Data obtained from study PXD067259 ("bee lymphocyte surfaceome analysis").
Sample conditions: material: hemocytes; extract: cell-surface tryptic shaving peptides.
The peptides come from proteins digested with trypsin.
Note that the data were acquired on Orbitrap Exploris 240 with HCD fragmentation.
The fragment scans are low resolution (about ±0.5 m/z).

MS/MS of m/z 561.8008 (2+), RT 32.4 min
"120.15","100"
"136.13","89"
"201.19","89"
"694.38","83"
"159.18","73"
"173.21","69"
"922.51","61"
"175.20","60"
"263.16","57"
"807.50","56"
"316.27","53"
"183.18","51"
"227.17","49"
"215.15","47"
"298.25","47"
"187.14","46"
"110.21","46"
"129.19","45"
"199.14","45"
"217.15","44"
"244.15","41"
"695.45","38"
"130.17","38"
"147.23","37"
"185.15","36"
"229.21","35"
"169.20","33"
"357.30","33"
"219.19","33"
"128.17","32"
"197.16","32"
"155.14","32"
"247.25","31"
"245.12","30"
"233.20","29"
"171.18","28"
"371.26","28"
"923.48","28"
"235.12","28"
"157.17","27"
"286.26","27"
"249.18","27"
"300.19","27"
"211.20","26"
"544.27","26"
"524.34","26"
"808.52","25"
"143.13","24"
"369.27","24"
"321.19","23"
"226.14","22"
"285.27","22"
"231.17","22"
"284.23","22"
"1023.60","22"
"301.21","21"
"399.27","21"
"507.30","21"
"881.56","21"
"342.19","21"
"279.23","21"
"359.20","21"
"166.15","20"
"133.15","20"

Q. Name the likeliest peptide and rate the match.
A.
#1 VTDIGIWYR - 99%

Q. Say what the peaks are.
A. 136.13 [imm(Y)], 157.17 [y1-H2O+], 159.18 [imm(W)], 173.21 [a2+], 175.20 [y1+], 183.18 [b2-H2O+], 201.19 [b2+], 298.25 [b3-H2O+], 316.27 [b3+], 321.19 [y2-NH3+], 507.30 [y3-NH3+], 524.34 [y3+], 694.38 [y5+], 695.45 [y5+ isotope], 807.50 [y6+], 808.52 [y6+ isotope], 922.51 [y7+], 923.48 [y7+ isotope], 1023.60 [y8+]

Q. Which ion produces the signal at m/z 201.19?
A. Identity of m/z 201.19: b2+ - the first 2 residues (VT), charge 1+.

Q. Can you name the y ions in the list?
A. y1, y3, y5, y6, y7 and y8.